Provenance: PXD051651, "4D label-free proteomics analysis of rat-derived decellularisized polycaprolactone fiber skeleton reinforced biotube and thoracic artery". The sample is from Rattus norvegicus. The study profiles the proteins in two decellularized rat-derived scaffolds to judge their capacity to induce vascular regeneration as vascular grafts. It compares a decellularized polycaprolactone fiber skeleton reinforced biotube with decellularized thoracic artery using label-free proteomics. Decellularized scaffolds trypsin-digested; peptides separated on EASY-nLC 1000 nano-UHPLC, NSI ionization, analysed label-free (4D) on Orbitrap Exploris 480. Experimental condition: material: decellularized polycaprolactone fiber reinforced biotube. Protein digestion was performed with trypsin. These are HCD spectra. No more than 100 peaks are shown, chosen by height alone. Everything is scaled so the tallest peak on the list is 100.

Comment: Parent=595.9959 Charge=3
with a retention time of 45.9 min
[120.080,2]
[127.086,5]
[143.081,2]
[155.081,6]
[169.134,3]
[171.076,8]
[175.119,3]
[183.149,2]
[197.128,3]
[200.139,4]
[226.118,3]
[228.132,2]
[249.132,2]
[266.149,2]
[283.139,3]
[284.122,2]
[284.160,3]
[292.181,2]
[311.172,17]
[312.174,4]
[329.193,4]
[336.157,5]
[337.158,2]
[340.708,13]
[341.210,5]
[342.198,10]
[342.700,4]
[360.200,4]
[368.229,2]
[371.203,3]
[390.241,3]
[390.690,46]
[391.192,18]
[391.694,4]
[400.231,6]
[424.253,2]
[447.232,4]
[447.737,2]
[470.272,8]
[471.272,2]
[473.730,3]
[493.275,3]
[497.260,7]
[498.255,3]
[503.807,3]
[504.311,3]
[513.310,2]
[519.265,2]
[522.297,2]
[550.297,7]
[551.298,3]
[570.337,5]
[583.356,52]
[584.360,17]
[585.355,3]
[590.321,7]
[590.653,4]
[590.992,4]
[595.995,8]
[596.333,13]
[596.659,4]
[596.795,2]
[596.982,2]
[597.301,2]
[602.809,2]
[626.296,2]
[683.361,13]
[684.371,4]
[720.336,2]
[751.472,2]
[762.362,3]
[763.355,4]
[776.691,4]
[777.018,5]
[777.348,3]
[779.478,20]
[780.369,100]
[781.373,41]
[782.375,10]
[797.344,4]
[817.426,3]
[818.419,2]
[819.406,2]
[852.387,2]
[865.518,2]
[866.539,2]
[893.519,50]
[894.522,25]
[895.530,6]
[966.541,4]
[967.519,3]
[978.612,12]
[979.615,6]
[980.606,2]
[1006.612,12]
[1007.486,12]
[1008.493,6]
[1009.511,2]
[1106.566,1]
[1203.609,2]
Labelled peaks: 120.080 [b2-17^2], 127.086 [internal PG-28], 155.081 [internal PG], 169.134 [internal PV-28], 175.119 [y1], 197.128 [internal PV], 200.139 [internal NL-28], 228.132 [internal NL], 249.132 [y4^2], 284.122 [internal PGE], 292.181 [b5^2], 311.172 [internal PVN], 312.174 [internal PVN M+1], 340.708 [b6^2], 341.210 [b6^2 M+1], 360.200 [y3], 371.203 [b3], 390.241 [b7^2], 390.690 [y7^2], 391.192 [y7^2 M+1], 391.694 [y7^2 M+2], 424.253 [internal LPVN], 447.232 [y8^2], 447.737 [y8^2 M+1], 470.272 [b4], 471.272 [b4 M+1], 497.260 [y4], 503.807 [b9^2], 504.311 [b9^2 M+1], 583.356 [b5], 584.360 [b5 M+1], 590.321 [prec-17^3], 590.653 [prec-17^3 M+1], 590.992 [prec-17^3 M+2], 595.995 [prec^3], 596.333 [prec^3 M+1], 626.296 [y5], 762.362 [y7-18], 763.355 [y7-17], 779.478 [b7], 780.369 [y7], 781.373 [y7 M+1], 782.375 [y7 M+2], 865.518 [a8], 893.519 [b8], 894.522 [b8 M+1], 895.530 [b8 M+2], 978.612 [a9], 979.615 [a9 M+1], 1006.612 [b9], 1106.566 [y10], 1203.609 [y11]
Rank 1: RVDVLPVNLPGEHGQR
Certainty: secure, 99%
PTMs: none
Theoretical neutral mass: 1784.9646 Da
Explained intensity: 77%
Backbone bonds with an ion: 11 of 15
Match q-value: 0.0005
Neutral mass: 1784.966 Da
Peptide ends: one end was not made by the enzyme
Order not shown by the fragments: R1-D3, P10-G11, G14-Q15